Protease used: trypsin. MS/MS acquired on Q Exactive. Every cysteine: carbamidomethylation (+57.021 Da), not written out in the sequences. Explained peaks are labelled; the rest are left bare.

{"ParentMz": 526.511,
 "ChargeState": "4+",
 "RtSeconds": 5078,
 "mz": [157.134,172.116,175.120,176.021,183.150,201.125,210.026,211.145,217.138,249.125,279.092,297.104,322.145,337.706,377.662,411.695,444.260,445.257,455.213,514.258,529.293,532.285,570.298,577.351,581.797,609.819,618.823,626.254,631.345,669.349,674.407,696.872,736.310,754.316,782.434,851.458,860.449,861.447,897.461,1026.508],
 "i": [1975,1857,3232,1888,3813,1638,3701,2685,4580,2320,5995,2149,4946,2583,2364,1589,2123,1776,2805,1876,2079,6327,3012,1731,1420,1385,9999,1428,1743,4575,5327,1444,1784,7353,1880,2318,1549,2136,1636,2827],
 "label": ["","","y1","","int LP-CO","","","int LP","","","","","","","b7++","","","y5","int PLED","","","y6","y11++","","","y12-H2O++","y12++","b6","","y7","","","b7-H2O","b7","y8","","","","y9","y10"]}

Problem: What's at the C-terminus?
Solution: Residue: arginine (R).

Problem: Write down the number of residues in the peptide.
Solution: 20 residues.

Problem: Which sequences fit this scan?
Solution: TGDHTNQLPLEDLHSAAGAR (0.99)

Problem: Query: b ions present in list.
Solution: b6 and b7.

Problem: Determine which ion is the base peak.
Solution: Ion: y12++. m/z: 618.823. Corresponds to the last 12 residues (PLEDLHSAAGAR), charge 2+.

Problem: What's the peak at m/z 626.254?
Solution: Peak m/z 626.254 -> b6: the first 6 residues (TGDHTN), charge 1+.

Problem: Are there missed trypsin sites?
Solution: No missed cleavages.